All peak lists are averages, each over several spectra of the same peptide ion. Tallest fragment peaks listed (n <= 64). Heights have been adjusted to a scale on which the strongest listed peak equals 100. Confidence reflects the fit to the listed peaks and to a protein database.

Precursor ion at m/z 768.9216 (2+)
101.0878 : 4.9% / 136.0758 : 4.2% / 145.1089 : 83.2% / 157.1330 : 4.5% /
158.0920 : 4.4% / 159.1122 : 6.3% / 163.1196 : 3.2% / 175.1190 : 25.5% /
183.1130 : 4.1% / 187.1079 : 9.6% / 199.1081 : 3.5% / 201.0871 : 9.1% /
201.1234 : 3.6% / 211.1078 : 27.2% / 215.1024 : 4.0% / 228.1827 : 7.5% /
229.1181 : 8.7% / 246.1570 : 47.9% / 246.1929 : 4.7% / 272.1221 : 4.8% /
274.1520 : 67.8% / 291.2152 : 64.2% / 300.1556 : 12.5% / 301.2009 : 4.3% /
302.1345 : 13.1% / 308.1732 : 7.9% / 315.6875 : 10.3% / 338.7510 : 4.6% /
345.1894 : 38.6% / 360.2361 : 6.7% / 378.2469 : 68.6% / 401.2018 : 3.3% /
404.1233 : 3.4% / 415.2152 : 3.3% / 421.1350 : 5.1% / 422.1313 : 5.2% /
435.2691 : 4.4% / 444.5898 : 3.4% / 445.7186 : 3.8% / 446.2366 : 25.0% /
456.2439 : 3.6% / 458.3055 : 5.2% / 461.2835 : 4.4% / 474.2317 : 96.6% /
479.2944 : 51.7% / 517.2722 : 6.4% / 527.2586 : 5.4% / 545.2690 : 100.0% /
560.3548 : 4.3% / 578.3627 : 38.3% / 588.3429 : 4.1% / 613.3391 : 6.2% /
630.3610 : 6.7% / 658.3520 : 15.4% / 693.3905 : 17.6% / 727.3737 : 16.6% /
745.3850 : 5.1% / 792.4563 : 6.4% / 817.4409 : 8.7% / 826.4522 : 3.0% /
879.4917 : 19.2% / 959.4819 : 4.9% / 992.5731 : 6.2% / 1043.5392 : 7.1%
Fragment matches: 291.2152 = y1 | 378.2469 = y2 | 479.2944 = y3 | 578.3627 = y4 | 693.3905 = y5 | 792.4563 = y6 | 879.4917 = y7 | 992.5731 = y8 | 274.1520 = b1 | 345.1894 = b2 | 474.2317 = b3 | 545.2690 = b4 | 658.3520 = b5 | 745.3850 = b6 | 959.4819 = b8 | 360.2361 = y2-H2O | 461.2835 = y3-H2O | 560.3548 = y4-H2O | 527.2586 = b4-H2O | 727.3737 = b6-H2O | 246.1570 = a1 | 446.2366 = a3 | 517.2722 = a4 | 630.3610 = a5 | 159.1122 = SV-CO internal | 183.1130 = IS-H2O internal | 187.1079 = SV internal | 201.0871 = AE internal | 201.1234 = IS internal | 215.1024 = VD internal | 272.1221 = AEA internal | 302.1345 = SVD internal | 401.2018 = EAIS internal | 415.2152 = ISVD internal | 145.1089 = intact tag
Shortlist:
  [iTRAQ4plex]-EAEAISVDVTSK[iTRAQ4plex] (confidence 99%)
Backbone bonds with an ion: 11 of 11 | From protein: Protein TIC110, chloroplastic (TIC110, Q8LPR9) | Location: 461-472 | Taxon: Arabidopsis thaliana | Stretches of unproven order: none

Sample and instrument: Sample: Arabidopsis thaliana. The spectra were recorded with HCD fragmentation.